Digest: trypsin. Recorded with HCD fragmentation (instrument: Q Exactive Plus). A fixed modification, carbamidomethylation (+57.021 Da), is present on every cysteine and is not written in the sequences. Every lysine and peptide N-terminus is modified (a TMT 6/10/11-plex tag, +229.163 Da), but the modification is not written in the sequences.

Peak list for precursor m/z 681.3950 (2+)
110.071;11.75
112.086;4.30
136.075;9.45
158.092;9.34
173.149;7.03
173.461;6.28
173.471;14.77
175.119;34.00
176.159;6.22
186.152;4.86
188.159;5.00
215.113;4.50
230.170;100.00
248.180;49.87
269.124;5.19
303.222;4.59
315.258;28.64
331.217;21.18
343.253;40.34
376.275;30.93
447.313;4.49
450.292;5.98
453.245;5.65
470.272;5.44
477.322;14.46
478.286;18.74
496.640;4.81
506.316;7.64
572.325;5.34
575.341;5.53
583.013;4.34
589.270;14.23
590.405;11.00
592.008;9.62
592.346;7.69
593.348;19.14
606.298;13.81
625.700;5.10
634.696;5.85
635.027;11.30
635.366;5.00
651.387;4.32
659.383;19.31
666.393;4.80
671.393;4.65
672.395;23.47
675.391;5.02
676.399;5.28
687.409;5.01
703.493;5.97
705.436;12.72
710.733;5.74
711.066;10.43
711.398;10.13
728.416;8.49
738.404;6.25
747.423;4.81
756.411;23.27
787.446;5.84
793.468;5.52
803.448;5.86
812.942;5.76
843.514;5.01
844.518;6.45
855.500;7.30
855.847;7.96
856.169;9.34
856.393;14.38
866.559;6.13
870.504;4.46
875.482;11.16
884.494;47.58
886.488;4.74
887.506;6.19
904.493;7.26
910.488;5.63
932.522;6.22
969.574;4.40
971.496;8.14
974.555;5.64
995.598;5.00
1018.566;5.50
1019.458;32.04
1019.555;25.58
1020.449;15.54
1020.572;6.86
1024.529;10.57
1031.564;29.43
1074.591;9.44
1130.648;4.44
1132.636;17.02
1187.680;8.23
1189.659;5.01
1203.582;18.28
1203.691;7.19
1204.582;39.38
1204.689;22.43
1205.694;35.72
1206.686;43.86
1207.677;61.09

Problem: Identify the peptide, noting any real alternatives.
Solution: TFPTAAGVGVGR - probable, 90%

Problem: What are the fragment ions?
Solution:
112.09  immonium R-NH3
158.09  y1-NH3+
175.12  y1+
215.11  y2-NH3+
230.17  cleaved tag
303.22  a1+
331.22  b1+
450.29  a2+
470.27  y5-NH3+
478.29  b2+
575.34  b3+
672.40  parent-H2O++
676.40  b4+
747.42  b5+
787.45  y9+
875.48  b7+
884.49  y10+
974.56  b8+
1031.56  b9+
1130.65  b10+
1187.68  b11+
Probably mixed in: IYSYPGNYR/2 at m/z 681.36, with b2+ 506.32, b3+ 593.35, y5+ 606.30, b4+ 756.41, y7+ 856.39, b6+ 910.49, y8+ 1019.46, b7+ 1024.53